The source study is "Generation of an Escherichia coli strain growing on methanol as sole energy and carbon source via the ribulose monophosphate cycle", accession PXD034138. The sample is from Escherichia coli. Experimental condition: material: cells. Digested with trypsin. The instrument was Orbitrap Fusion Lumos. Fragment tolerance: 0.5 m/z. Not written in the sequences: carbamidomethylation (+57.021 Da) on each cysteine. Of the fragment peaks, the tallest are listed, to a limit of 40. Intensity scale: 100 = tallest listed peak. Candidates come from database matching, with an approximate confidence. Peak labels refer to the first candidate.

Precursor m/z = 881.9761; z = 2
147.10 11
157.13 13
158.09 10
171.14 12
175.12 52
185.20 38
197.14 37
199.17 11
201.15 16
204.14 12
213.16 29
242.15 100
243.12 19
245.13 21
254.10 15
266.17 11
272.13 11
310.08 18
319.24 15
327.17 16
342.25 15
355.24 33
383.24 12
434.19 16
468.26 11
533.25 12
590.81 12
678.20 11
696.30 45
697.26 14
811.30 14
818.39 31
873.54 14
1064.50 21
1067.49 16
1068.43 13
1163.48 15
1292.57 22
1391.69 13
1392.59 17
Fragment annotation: 175.12 is y1 +R, 434.19 is y4 +TAS, 533.25 is y5 +V, 696.30 is y6 +Y, 811.30 is y7 +D, 590.81 is y10(2+) +VNR, 242.15 is b3 +AAV, 355.24 is b4 +L, 1067.49 is b10, 157.13 is y1-18, 245.13 is y2-17, 1064.50 is y9-17, 1163.48 is y10-17, 1292.57 is y11-17, 1391.69 is y12-17, 327.17 is a4, 697.26 is y6 isotope, 1068.43 is b10 isotope
Assignment: AAVLVEVNRDYVTASR [very high]
Mods: none
Calculated monoisotopic mass: 1761.9373 Da
Precursor error: +0.2 ppm
Bond coverage: 8 of 15
From protein: Dipeptide transport system permease protein DppC (dppC, P0AEG3)
Position in protein: 182-197
Organism: Escherichia coli
Precursor neutral mass: 1761.938 Da
Stretches of unproven order: A1-V3, V5-E6, V7-R9, T13-S15